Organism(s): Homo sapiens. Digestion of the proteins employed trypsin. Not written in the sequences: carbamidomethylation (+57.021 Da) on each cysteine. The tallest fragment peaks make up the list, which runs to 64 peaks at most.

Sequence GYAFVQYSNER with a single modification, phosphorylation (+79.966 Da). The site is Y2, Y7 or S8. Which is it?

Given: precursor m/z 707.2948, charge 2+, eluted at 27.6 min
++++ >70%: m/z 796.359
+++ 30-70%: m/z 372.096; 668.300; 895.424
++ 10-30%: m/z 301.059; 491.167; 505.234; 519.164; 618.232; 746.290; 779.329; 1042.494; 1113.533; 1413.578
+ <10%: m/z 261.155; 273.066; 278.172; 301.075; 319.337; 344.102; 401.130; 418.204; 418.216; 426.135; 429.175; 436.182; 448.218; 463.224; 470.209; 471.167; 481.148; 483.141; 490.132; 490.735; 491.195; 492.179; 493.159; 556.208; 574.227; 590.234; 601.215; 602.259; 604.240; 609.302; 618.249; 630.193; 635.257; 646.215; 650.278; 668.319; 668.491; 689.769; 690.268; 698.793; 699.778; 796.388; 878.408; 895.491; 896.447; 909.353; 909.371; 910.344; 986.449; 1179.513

Ion evidence (y5 at 668.300, y6 at 796.359 and y7 at 895.424) fits Y2, not Y7. Y2 accounts for y5 at 668.300, y6 at 796.359 and y7 at 895.424, which S8 cannot do. Site = Y2; peptide = GY[Phospho]AFVQYSNER.

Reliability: 99%
Peak assignments: {"418.20": "y3", "505.23": "y4", "668.30": "y5", "796.36": "y6", "895.42": "y7", "448.22": "y7++", "1042.49": "y8", "1113.53": "y9", "301.06": "b2", "372.10": "b3", "519.16": "b4", "618.23": "b5", "746.29": "b6", "909.35": "b7", "779.33": "y6-NH3", "878.41": "y7-NH3", "273.07": "a2", "344.10": "a3", "491.17": "a4", "590.23": "a5", "1413.58": "p"}